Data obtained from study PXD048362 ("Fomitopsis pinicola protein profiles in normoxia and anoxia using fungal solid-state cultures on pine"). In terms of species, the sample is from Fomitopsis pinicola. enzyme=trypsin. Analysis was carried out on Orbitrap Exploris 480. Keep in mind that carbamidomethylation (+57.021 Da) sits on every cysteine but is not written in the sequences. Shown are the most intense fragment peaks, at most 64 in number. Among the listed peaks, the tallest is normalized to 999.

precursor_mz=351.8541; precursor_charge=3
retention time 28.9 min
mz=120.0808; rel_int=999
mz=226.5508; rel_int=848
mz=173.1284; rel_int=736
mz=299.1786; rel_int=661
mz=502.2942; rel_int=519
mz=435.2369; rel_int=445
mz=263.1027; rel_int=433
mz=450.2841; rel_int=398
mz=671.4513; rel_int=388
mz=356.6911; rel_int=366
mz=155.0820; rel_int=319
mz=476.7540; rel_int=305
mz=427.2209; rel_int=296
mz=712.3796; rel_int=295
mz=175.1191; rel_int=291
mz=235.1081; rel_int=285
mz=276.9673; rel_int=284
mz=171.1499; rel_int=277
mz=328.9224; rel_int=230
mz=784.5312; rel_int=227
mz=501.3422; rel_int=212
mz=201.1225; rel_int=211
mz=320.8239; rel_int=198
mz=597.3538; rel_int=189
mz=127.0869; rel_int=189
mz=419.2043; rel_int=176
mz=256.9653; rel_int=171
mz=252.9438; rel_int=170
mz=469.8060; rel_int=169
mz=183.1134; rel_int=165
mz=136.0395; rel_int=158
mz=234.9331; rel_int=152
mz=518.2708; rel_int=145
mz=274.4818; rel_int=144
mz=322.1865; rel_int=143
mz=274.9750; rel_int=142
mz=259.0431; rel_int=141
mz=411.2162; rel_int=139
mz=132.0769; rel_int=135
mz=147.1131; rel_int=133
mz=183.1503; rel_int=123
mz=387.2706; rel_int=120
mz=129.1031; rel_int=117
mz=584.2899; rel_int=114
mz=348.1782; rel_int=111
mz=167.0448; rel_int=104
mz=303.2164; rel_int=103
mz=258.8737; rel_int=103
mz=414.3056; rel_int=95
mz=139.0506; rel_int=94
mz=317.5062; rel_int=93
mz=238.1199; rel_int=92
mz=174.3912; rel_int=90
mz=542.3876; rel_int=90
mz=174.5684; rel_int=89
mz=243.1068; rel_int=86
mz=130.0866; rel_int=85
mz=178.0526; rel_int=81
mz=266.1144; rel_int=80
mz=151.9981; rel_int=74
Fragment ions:
147.1131 → y1
303.2164 → y2
450.2841 → y3
597.3538 → y4
299.1786 → y4++
712.3796 → y5
356.6911 → y5++
243.1068 → b2
129.1031 → y1-H2O
130.0866 → y1-NH3
348.1782 → y5-NH3++
120.0808 → imm F
Candidates, best first:
  NQVDFFRK 0.99
Formula: C48H72N14O13 | Precursor mass error: +0.1 ppm | Intensity explained: 26% | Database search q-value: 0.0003 | Measured neutral mass: 1052.540 Da | Order not shown by the fragments: N1-Q2